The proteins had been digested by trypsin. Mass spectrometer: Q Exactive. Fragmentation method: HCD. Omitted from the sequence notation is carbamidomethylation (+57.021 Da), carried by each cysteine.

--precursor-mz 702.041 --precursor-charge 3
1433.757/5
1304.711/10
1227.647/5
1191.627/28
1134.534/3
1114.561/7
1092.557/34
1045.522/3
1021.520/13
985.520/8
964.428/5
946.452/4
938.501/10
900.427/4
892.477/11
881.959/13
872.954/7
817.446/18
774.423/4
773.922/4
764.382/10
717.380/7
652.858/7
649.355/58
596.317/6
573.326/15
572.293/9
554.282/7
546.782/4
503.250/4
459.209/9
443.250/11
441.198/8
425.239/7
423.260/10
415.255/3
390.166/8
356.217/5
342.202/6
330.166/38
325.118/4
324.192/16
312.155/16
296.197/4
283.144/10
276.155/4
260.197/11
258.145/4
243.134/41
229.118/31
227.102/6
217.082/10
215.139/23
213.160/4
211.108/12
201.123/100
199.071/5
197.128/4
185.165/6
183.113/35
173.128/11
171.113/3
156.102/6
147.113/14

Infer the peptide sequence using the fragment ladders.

In neutral form, the 3+ precursor at m/z 702.041 has a mass of 2103.101 Da.

y ladder from the C-terminus, baseline water + proton = 19.018:
y1 147.113: +128.095 = K
y2 260.197: +113.084 = L/I
y3 423.260: +163.063 = Y
y5 649.355: +226.095 = maybe E + P; order not shown
y6 764.382: +115.027 = tentatively D
y7 892.477: +128.095 = K
y8 1021.520: +129.043 = E
y9 1092.557: +71.037 = A
y10 1191.627: +99.070 = V
y11 1304.711: +113.084 = L/I
y12 1433.757: +129.046 = E
The gap from the last y ion to the whole peptide (MH+) is 670.35, which corresponds to an unresolved gap

From a start of one proton (1.007), the b ions read from the N-terminal end:
b2 229.118: +228.111 = maybe D + L/I, or E + V, or M + P; order not shown
b3 342.202: +113.084 = L/I

Across the two ladders, b 342.202 to the complement of y 1433.757: 329.16 = an unresolved gap

What the steps support is {228.111}L{329.16}ELVAEK{115.027}{226.095}YLK; they leave the rest open. Each L may be isoleucine.

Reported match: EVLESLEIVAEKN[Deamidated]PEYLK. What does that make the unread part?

228.111 Da is EV, whose residues add up to 228.111.
329.16 Da is ESL, whose residues add up to 329.159.
115.027 Da is N[Deamidated], whose residues add up to 115.027.
226.095 Da is PE, whose residues add up to 226.095.
The whole peptide comes to 2103.099 Da, against 2103.101 measured.

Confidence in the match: firm, 99%
Annotation:
ion	m/z
y1	147.113
y2	260.197
y3	423.260
y5	649.355
y6	764.382
y7	892.477
y8	1021.520
y9	1092.557
y9++	546.782
y10	1191.627
y10++	596.317
y11	1304.711
y11++	652.858
y12	1433.757
y12++	717.380
y13++	773.922
y15++	881.959
y16++	938.501
b2	229.118
b3	342.202
y15-H2O++	872.954
b2-H2O	211.108
b3-H2O	324.192
a2	201.123
int(VA)	171.113
int(VL-CO)	185.165
int(ES-H2O)	199.071
int(VL)	213.160
int(LE-CO)	215.139
int(ES)	217.082
int(PE)	227.102
int(LE)	243.134
int(EK)	258.145
int(LES-H2O)	312.155
int(LES)	330.166
int(LEI)	356.217
int(PEY)	390.166
int(LESL)	443.250
int(ESLE)	459.209
int(PEYL)	503.250
y13++ M+1	774.423